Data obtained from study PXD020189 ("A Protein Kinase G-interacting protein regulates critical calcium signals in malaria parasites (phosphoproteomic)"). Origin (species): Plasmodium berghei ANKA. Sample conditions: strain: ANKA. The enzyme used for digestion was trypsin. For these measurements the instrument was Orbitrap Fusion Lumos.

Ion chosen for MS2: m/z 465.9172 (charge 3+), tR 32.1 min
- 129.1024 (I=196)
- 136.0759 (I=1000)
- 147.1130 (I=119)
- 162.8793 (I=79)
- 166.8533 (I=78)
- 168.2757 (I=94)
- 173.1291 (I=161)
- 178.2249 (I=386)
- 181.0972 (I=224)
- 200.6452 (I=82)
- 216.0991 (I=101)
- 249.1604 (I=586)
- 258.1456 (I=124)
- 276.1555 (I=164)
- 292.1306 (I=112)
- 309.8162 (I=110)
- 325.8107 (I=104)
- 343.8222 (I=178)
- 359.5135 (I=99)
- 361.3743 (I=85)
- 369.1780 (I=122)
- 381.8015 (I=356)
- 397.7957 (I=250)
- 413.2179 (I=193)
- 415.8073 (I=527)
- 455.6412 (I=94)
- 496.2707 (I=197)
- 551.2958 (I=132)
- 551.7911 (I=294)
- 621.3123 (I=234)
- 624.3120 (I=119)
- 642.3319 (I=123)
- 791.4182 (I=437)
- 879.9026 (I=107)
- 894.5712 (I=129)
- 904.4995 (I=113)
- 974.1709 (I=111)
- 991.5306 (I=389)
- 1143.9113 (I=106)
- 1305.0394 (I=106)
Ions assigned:
147.1130  y1
276.1555  y2
413.2179  y3
621.3123  y5
791.4182  y7
904.4995  y8
991.5306  y9
496.2707  y9^2
129.1024  y1-18
258.1456  y2-18
551.2958  y10-18^2
551.7911  b10-18^2
249.1604  a2
216.0991  int. QS
292.1306  int. YQ
136.0759  Y immonium
Peptide call: IYQSIGLHAHEK - 99%
Molecular formula: C63H98N18O18
Monoisotopic mass: 1394.7306 Da
Precursor error: -0.6 ppm
Backbone bonds with an ion: 7 of 11
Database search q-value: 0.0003
Species: Plasmodium berghei
Residues whose order the peaks leave open: I1-Q3, G6-L7, H8-A9